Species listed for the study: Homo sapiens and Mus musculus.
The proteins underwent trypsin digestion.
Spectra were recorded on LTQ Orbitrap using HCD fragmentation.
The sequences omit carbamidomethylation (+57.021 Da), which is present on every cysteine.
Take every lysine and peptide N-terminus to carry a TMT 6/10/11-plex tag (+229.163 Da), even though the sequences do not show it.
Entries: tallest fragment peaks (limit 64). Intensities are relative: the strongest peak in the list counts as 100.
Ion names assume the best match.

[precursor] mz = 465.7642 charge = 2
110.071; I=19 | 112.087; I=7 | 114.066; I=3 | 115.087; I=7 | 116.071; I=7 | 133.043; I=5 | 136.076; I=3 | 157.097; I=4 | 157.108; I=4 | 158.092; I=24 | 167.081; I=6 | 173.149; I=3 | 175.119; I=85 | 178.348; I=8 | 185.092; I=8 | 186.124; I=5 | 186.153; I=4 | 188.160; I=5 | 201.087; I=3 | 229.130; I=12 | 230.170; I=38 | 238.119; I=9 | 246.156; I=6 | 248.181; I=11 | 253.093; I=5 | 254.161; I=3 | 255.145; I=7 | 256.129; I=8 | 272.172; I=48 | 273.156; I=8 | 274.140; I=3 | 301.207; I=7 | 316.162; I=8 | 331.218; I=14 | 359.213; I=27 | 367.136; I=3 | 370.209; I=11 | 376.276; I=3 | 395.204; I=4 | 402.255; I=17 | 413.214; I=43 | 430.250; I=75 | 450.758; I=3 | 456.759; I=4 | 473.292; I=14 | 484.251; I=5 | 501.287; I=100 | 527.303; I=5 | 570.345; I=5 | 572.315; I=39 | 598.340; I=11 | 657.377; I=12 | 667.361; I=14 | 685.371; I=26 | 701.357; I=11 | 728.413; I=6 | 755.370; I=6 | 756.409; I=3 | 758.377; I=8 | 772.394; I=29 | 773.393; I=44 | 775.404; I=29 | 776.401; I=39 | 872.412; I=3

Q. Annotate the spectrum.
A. Imm-R-NH3 = 112.09 | internal PS-CO = 157.10 | y1-H2O+ = 157.11 | y1-NH3+ = 158.09 | internal PS-H2O = 167.08 | y1+ = 175.12 | internal PS = 185.09 | y2-NH3+ = 229.13 | cleaved tag = 230.17 | internal APS-H2O = 238.12 | y2+ = 246.16 | internal APS = 256.13 | y3-NH3+ = 316.16 | a1+ = 331.22 | b1+ = 359.21 | a2+ = 402.26 | y4-NH3+ = 413.21 | b2+ = 430.25 | parent-H2O++ = 456.76 | a3+ = 473.29 | y5-NH3+ = 484.25 | b3+ = 501.29 | a4+ = 570.35 | y6+ = 572.32 | b4+ = 598.34 | a5+ = 657.38 | b5-H2O+ = 667.36 | b5+ = 685.37 | a6+ = 728.41 | b6+ = 756.41

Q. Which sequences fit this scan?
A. EAAPSAR
Match probability: 0.98
Not ruled out: none